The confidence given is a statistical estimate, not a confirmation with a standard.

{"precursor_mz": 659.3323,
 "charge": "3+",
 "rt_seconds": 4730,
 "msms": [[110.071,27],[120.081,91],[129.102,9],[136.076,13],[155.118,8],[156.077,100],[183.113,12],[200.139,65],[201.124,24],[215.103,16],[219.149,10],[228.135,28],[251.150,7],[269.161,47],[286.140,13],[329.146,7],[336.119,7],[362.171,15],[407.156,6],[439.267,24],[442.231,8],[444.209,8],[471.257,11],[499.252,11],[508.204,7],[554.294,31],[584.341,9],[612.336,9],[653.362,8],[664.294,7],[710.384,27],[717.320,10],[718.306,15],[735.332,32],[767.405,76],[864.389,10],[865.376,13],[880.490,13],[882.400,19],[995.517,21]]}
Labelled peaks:
- 156.077: y1
- 269.161: y2
- 439.267: y4
- 554.294: y5
- 653.362: y6
- 710.384: y7
- 767.405: y8
- 880.490: y9
- 995.517: y10
- 228.135: b2
- 444.209: b4
- 664.294: b6
- 735.332: b7
- 882.400: b8
- 251.150: y2-H2O
- 717.320: b7-H2O
- 718.306: b7-NH3
- 864.389: b8-H2O
- 865.376: b8-NH3
- 200.139: a2
- 215.103: int VD
- 286.140: int DLG
- 329.146: int GGVD
- 336.119: int DYG
- 362.171: int FVD
- 407.156: int DYGA
- 110.071: immonium H
- 120.081: immonium F
- 136.076: immonium Y
Matches:
* NLTDYGAFVDLGGVDGLLH (prob. 0.99)
Mods: none | Elemental formula: C89H134N22O29 | Precursor error: +3.2 ppm | Cleavages seen: 14 of 18 | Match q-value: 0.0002 | Termini: one end was not made by the enzyme | Order taken from the database: N1-L2, T3-D4, Y5-G6, G16-L17

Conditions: Proteolytic enzyme: trypsin. For these spectra the fragmentation method was HCD.